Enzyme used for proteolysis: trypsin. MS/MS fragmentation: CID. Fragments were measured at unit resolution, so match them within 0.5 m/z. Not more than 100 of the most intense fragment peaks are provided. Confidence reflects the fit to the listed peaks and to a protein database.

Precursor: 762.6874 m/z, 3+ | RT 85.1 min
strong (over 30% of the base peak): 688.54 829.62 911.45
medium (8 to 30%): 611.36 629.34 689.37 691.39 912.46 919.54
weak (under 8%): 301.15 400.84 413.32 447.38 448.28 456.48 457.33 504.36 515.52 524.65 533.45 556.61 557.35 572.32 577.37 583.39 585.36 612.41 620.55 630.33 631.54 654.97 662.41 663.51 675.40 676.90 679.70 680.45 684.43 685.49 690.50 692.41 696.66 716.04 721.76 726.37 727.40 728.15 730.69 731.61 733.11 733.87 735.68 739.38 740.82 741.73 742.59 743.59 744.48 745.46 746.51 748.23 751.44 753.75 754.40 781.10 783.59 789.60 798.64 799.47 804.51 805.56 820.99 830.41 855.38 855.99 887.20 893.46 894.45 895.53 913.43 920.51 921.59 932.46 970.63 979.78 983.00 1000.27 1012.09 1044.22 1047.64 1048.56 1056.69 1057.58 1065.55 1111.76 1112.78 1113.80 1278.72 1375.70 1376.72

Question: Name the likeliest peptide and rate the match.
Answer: SGFHTVPGQPGC[Propionamide]QDINEC[Carbamidomethyl]LR
Reliability: fairly high
Alternatives: nothing close

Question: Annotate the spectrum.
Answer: 448.28 (y3) | 577.37 (y4) | 691.39 (y5) | 804.51 (y6) | 919.54 (y7) | 1375.70 (y11) | 688.54 (y11^2+) | 829.62 (y14^2+) | 629.34 (b6) | 911.45 (b9) | 620.55 (b12^2+) | 684.43 (b13^2+) | 798.64 (b15^2+) | 855.38 (b16^2+) | 1056.69 (b19^2+) | 893.46 (b9-H2O) | 675.40 (b13-H2O^2+) | 630.33 (b6 iso1) | 692.41 (y5 iso1) | 805.56 (y6 iso1) | 894.45 (b9-H2O iso1) | 912.46 (b9 iso1) | 920.51 (y7 iso1) | 1376.72 (y11 iso1)

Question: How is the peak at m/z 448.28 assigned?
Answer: That peak, m/z 448.28, is y3: the last 3 residues (CLR), charge 1+.

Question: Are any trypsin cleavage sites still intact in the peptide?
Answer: None were missed.

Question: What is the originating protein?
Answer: Prolow-density lipoprotein receptor-related protein 1 (LRP1, Q07954), residues 3811 to 3830.